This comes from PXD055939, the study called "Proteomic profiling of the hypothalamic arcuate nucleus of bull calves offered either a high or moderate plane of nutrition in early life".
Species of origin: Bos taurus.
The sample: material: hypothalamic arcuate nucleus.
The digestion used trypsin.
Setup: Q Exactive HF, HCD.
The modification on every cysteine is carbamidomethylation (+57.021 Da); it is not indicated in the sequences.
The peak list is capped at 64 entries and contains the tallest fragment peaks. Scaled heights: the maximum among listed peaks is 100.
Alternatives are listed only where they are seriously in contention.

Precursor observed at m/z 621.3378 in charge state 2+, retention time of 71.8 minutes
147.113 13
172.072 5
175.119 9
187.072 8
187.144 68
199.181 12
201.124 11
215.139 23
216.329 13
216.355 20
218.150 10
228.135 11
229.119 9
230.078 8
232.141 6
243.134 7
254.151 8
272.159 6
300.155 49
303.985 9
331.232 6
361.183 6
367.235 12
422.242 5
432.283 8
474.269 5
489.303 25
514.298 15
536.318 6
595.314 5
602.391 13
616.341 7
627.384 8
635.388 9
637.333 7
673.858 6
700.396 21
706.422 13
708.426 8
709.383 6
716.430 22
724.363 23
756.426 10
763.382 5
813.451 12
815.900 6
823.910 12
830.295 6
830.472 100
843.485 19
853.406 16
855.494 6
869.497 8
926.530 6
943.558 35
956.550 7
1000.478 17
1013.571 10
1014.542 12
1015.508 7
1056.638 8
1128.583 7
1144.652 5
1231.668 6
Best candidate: IDGSLEIPLER, probability 0.90
PTMs: none; Matched intensity: 11%; Protein's organism: Bos taurus; Residues the ladder does not order: P8-E10
Labelled peaks: y1 (175.119); y4 (514.298); y5 (627.384); y6 (756.426); y7 (869.497); y8 (956.550); y9 (1013.571); y10 (1128.583); b2 (229.119); a2 (201.124)
Probably co-isolated: ADLINNLGTIAK, charge 2, m/z 621.86; its peaks: y1 (147.113); b2 (187.072); y2 (218.150); b3 (300.155); y3 (331.232); y4 (432.283); y5 (489.303); y6 (602.391); y7 (716.430); y8 (830.472); y9 (943.558); y10 (1056.638)